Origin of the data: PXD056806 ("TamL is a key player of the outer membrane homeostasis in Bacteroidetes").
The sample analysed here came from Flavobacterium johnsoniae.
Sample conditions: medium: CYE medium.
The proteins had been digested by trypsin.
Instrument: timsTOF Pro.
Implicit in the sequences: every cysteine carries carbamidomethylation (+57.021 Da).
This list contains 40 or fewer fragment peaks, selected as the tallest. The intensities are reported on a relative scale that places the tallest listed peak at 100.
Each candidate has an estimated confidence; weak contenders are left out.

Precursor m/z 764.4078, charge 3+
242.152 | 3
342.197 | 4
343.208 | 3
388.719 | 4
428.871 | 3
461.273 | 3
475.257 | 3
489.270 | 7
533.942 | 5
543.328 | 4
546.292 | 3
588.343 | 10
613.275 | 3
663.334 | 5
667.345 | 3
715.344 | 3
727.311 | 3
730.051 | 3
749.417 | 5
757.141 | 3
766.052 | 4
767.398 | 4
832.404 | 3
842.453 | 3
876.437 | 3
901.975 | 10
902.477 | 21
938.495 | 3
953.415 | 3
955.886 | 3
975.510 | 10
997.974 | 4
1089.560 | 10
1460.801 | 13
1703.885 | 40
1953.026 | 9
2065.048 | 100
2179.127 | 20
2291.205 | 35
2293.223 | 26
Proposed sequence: ILDFVDEMRPNVIFLENVK, probability 90%
Molecular formula: C105H167N25O30S | Precursor error: -0.7 ppm | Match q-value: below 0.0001 | Order not shown by the fragments: D6-E7, M8-I13, F14-L15, E16-K19
Peaks accounted for:
y17 2065.048
y14 1703.885
parent 2291.205
b15++ M+1 902.477
y16++ 975.510
b15++ 901.975
b5 588.343
y18++ 1089.560
b4 489.270
y6 749.417
b3 342.197
LDFV internal 475.257
a4 461.273
b7 832.404